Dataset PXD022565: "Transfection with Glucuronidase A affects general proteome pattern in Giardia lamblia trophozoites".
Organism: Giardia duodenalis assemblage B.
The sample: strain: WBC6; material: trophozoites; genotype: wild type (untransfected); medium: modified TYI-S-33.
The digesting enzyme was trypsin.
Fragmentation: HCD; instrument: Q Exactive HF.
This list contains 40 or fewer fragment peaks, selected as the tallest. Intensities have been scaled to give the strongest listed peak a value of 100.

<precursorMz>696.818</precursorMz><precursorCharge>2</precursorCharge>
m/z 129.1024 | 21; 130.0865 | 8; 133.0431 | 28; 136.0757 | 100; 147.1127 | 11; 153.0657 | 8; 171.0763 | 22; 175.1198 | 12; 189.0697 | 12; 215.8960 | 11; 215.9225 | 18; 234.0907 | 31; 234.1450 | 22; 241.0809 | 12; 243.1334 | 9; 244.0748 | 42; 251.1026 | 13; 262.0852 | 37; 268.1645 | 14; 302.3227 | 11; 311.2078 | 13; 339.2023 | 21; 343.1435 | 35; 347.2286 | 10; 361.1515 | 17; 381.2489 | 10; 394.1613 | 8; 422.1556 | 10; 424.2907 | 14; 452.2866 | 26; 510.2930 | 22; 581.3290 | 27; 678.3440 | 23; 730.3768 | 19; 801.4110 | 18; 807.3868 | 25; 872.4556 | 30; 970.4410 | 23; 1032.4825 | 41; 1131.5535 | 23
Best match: C(cam)TVC(cam)AAGYYLSK
Probability: 0.99
Alternatives: none found
Molecular formula: C60H93N15O19S2
Intensity explained: 60%
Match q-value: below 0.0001
Precursor neutral mass: 1391.621 Da
Residues the ladder does not order: C1-T2, G7-Y8
Annotation: 136.0757 is Imm-Y, 244.0748 is b2-H2O, 1032.4825 is y9, 262.0852 is b2, 343.1435 is b3-H2O, 234.0907 is a2, 872.4556 is y8, 133.0431 is a1, 1131.5535 is y10, 234.1450 is y2, 510.2930 is y4, 129.1024 is y1-H2O, 730.3768 is y6, 801.4110 is y7, 361.1515 is b3, 147.1127 is y1, 347.2286 is y3, 130.0865 is y1-NH3